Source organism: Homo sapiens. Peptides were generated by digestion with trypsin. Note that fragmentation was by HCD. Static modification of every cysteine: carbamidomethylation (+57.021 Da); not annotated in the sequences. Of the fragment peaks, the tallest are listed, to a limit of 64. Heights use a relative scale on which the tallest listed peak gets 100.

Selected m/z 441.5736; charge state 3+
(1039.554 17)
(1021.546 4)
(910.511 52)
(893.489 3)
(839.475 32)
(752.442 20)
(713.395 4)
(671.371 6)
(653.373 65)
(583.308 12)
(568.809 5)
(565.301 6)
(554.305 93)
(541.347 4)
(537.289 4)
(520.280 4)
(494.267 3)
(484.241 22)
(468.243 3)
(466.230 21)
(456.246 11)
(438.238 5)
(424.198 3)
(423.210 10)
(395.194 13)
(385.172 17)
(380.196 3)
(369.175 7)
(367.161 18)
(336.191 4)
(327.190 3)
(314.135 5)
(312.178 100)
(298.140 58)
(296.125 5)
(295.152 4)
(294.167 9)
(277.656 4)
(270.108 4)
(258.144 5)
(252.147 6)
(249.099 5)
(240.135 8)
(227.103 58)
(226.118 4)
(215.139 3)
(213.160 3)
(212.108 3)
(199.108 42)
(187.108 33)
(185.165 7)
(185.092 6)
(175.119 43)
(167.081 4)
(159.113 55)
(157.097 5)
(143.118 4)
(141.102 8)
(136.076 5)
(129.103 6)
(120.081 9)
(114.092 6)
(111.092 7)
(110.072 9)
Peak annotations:
175.119: y1
312.178: y2
554.305: y4
277.656: y4++
653.373: y5
327.190: y5++
752.442: y6
839.475: y7
910.511: y8
1039.554: y9
520.280: y9++
568.809: y10++
187.108: b2
484.241: b5
294.167: y2-H2O
295.152: y2-NH3
423.210: y3-H2O
424.198: y3-NH3
212.108: y3-H2O++
893.489: y8-NH3
1021.546: y9-H2O
395.194: b4-H2O
466.230: b5-H2O
159.113: a2
456.246: a5
157.097: internal SP-CO
167.081: internal SP-H2O
185.092: internal SP
185.165: internal VL-CO
199.108: internal PQ[Deamidated]-CO
213.160: internal VL
227.103: internal PQ[Deamidated]
240.135: internal ASV-H2O
258.144: internal ASV
296.125: internal SPQ[Deamidated]-H2O
298.140: internal PQ[Deamidated]A
314.135: internal SPQ[Deamidated]
380.196: internal LEH
385.172: internal SPQ[Deamidated]A
583.308: internal PQ[Deamidated]ASVV
110.072: Imm-H
Sequence: VSPQ[Deamidated]ASVVLEHR 99%
Mods: deamidation on Q4
Calculated monoisotopic mass: 1321.6990 Da
From protein: Break repair meiotic recombinase recruitment factor 1 (BRME1, Q0VDD7)
Organism: Homo sapiens
Measured neutral mass: 1321.699 Da
Residues whose order the peaks leave open: V1-S2, L9-E10